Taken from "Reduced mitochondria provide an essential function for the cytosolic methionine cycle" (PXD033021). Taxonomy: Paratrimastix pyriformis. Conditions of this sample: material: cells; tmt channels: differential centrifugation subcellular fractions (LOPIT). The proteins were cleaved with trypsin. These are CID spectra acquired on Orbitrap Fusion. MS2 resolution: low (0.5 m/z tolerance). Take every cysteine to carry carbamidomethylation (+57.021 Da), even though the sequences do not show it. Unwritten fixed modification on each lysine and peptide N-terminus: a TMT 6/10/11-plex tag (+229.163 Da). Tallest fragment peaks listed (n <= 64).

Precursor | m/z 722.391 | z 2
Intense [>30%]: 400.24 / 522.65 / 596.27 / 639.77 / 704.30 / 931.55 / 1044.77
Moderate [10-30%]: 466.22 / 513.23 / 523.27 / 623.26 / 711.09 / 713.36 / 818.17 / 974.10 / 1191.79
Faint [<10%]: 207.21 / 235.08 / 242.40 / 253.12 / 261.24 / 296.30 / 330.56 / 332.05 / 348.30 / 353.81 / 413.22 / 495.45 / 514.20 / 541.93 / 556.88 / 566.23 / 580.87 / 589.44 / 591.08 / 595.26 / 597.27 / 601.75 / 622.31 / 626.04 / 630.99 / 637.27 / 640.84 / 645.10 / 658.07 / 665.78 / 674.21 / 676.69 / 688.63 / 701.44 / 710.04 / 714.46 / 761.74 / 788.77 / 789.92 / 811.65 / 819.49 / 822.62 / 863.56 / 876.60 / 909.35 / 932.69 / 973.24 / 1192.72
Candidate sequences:
1) NYDPVIIFSF 0.99
Modified residues: only the fixed ones | Formula: C68[13C]4H103N12[15N]O18 | Monoisotopic mass: 1442.7649 Da | Explained intensity: 33% | Bond coverage: 5 of 9 | Protein: ATP-dependent RNA helicase DOB1 (PAPYR_3085, A0ABQ8UNS2) | Species: Paratrimastix pyriformis | Neutral mass: 1442.767 Da
What each peak is: y2 253.12, y3 400.24, y4 513.23, y7 822.62, b3 622.31, b5 818.17, b6 931.55, b7 1044.77, b8 1191.79, y2-H2O 235.08, b4-H2O 701.44, precursor-H2O++ 713.36, y4 iso1 514.20, b6 iso1 932.69, b8 iso1 1192.72